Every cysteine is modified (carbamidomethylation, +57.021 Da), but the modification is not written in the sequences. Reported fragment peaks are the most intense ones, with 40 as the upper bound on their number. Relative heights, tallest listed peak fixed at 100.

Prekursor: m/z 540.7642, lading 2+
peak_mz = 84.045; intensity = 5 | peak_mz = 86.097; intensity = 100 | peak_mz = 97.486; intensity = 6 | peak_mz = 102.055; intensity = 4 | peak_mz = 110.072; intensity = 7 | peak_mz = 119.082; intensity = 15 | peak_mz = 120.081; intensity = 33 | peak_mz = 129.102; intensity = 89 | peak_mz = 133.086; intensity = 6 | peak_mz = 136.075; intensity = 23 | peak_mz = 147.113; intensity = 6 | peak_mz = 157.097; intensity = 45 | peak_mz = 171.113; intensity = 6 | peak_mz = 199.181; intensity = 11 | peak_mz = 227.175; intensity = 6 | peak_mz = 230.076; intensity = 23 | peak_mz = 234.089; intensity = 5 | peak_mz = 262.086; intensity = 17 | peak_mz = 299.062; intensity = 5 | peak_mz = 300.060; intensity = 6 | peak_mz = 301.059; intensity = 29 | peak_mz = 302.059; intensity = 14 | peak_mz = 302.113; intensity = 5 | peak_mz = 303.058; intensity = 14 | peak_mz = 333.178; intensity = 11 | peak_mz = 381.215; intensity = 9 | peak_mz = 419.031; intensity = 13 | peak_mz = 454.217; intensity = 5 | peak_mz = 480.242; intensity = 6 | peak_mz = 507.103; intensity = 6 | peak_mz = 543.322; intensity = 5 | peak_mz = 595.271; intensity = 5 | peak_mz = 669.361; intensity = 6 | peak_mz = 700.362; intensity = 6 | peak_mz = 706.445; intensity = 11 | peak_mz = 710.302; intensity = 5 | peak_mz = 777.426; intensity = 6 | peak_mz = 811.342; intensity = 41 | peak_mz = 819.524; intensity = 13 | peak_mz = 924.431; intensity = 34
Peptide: [Carbamyl]-ILTDDFADK
Confidence: almost certain
Elemental formula: C47H73N11O18; Monoisotopic mass: 1079.5135 Da; Protein: Histone-lysine N-methyltransferase SETDB1 (SETDB1, Q15047); Location: 836-844; Taxon: Homo sapiens; Observed mass: 1079.514 Da; Order taken from the database: A7-D8
Annotated peaks:
y1 +K 147.113
y3 +AD 333.178
y4 +F 480.242
y5 +D 595.271
y6 +D 710.302
y7 +T 811.342
y8 +L 924.431
b1 +[Carbamyl]-I 157.097
a1 129.102
immonium L/I 86.097
immonium F 120.081

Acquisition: The origin of the sample is Homo sapiens. Sample details: strain: U2OS; treatment: hydroxyurea; time: 2 h; extract: His10-SUMO-2 conjugate purification (denaturing). Protease for the digest: trypsin. MS2 fragmentation method: HCD.